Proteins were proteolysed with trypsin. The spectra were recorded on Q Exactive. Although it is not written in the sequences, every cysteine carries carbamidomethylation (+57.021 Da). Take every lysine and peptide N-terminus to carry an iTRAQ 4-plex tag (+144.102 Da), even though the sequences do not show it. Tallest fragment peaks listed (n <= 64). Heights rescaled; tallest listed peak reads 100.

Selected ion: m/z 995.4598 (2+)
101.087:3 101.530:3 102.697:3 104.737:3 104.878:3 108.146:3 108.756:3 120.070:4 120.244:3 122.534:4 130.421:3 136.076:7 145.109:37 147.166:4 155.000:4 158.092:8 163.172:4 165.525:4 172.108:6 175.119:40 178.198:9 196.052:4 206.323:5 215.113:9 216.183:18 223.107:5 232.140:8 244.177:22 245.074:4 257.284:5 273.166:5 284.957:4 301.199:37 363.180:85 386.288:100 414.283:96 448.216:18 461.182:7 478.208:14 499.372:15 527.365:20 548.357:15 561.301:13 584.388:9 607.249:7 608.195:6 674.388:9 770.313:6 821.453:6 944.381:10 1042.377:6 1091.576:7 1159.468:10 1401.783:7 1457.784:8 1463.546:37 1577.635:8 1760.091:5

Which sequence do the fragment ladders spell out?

The uncharged mass of the precursor at m/z 995.4598 (2+) is 1988.905 Da.

In the y series, reading runs from the C-terminus and begins at water plus a proton (19.018):
y1 175.119: +156.101 = R
y2 232.140: +57.021 = G
y3 363.180: +131.040 = M
y4 478.208: +115.028 = D
y5 607.249: +129.041 = E
y6 770.313: +163.064 = Y
y8 944.381: +174.068 = possibly S + S
y10 1159.468: +215.087 = a gap (could be N + T, or Q + S, in either order)
y ion 1463.546: +304.078 = an open gap
Intact peptide (MH+) less the final y ion: 526.37 = an open gap

b series, N-terminal residue first, counted from a proton (1.007):
b1 244.177: +243.170 = V with the terminal +144.10
b2 301.199: +57.022 = G
b3 414.283: +113.084 = L/I
b4 527.365: +113.082 = L/I
b5 584.388: +57.023 = G

From b 584.388, y 1159.468 and the neutral mass: 247.06 = a gap (could be C(+57.02) + S, in either order)

Reading, N- to C-terminus: VGLLG<247.06><215.087><174.068>YEDMGR (unresolved stretches are given as masses). L = Leu or Ile.

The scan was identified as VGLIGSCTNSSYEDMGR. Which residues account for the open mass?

247.06 Da is SC[+57.0215], whose residues add up to 247.063.
215.087 Da is TN, whose residues add up to 215.091.
174.068 Da is SS, whose residues add up to 174.064.
Total: 1988.905 Da calculated, 1988.905 Da from the precursor.

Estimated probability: 0.99
Ions assigned: 136.076 immonium Y; 145.109 tag ion; 158.092 y1-NH3; 175.119 y1; 215.113 y2-NH3; 216.183 a1; 232.140 y2; 244.177 b1; 301.199 b2; 363.180 y3; 386.288 a3; 414.283 b3; 461.182 y4-NH3; 478.208 y4; 499.372 a4; 527.365 b4; 584.388 b5; 607.249 y5; 770.313 y6; 944.381 y8; 1159.468 y10; 1463.546 y13